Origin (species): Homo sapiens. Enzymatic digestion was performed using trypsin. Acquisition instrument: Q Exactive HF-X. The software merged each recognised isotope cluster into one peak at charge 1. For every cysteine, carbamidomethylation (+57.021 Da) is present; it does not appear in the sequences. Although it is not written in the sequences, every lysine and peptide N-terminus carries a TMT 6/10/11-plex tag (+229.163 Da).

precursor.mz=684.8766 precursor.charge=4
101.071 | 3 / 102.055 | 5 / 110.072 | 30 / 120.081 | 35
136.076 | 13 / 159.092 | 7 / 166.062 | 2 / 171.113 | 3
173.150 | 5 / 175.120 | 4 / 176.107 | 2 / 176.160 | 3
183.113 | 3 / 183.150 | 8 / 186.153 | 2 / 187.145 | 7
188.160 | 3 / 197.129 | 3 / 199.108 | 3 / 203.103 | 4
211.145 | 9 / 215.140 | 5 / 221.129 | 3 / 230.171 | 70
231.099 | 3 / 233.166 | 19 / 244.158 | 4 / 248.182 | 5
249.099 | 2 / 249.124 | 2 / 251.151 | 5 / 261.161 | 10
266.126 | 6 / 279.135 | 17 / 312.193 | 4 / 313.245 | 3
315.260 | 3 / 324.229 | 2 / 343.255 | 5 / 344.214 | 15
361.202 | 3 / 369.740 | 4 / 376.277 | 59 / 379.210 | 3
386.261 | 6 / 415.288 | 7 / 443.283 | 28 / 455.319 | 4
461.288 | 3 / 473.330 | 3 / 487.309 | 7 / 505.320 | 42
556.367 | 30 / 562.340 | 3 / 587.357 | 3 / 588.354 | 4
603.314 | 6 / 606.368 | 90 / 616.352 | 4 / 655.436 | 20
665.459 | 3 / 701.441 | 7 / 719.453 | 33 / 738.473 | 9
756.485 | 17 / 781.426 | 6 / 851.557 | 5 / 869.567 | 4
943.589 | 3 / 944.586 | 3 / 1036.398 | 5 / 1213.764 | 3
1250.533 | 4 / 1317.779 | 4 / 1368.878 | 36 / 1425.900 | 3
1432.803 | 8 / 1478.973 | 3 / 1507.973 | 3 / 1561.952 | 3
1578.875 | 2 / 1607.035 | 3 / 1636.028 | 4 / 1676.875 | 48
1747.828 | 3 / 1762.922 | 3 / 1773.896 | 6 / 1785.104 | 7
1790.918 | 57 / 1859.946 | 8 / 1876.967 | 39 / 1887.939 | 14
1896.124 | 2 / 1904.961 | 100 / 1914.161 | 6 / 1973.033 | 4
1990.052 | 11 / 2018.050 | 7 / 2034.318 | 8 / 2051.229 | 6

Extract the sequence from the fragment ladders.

A precursor at m/z 684.8766 with charge 4+ means a neutral mass of 2735.477 Da.

y series, C-terminal residue first, counted from water plus a proton (19.018):
y1 376.277: +357.259 = K(+229.16)
y2 505.320: +129.043 = E
y3 606.368: +101.048 = T
y4 719.453: +113.085 = L/I
Whole peptide (MH+) minus the last y ion: 2017.03 = a gap, not read here

b ladder as read from the N-terminus, with a proton (1.007) as the base:
b1 344.214: +343.207 = N with the terminal +229.16
b2 443.283: +99.069 = V
b3 556.367: +113.084 = L/I
b4 655.436: +99.069 = V
b5 756.485: +101.049 = T
b6 869.567: +113.082 = L/I
b 1317.779: +448.212 = a gap, not read here
b 1432.803: +115.024 = D
b 1676.875: +244.072 = possibly D + E, or M(+15.99) + P
b 1790.918: +114.043 = N
b 1904.961: +114.043 = N
b 2018.050: +113.089 = L/I

Partial sequence: NVLVTL[448.212 Da]D[244.072 Da]NNLLTEK. L = Leu or Ile.

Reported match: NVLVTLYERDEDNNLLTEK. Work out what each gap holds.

448.212: YER, 448.207 by calculation
244.072: ED, 244.070 by calculation
The whole peptide comes to 2735.475 Da, against 2735.477 measured.

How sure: 99%
Fragment annotation:
| m/z | ion |
|---|---|
| 1904.961 | b14+ |
| 606.368 | y3+ |
| 230.171 | whole tag |
| 376.277 | y1+ |
| 1790.918 | b13+ |
| 1676.875 | b12+ |
| 505.320 | y2+ |
| 1876.967 | a14+ |
| 719.453 | y4+ |
| 556.367 | b3+ |
| 443.283 | b2+ |
| 655.436 | b4+ |
| 756.485 | b5+ |
| 344.214 | b1+ |
| 1887.939 | b14-NH3+ |
| 136.076 | immonium Y |
| 1990.052 | a15+ |
| 738.473 | b5-H2O+ |
| 1432.803 | b10+ |
| 2018.050 | b15+ |
| 415.288 | a2+ |
| 487.309 | y2-H2O+ |
| 701.441 | y4-H2O+ |
| 187.145 | int. TL-CO |
| 1773.896 | b13-NH3+ |
| 781.426 | b11++ |
| 102.055 | immonium E |
| 215.140 | int. TL |
| 851.557 | b6-H2O+ |
| 869.567 | b6+ |
| 203.103 | int. TE-CO |
| 588.354 | y3-H2O+ |
| 244.158 | y2-H2O++ |
| 1317.779 | b9+ |
| 1762.922 | a13+ |
| 231.099 | int. TE |
| 197.129 | int. TL-H2O |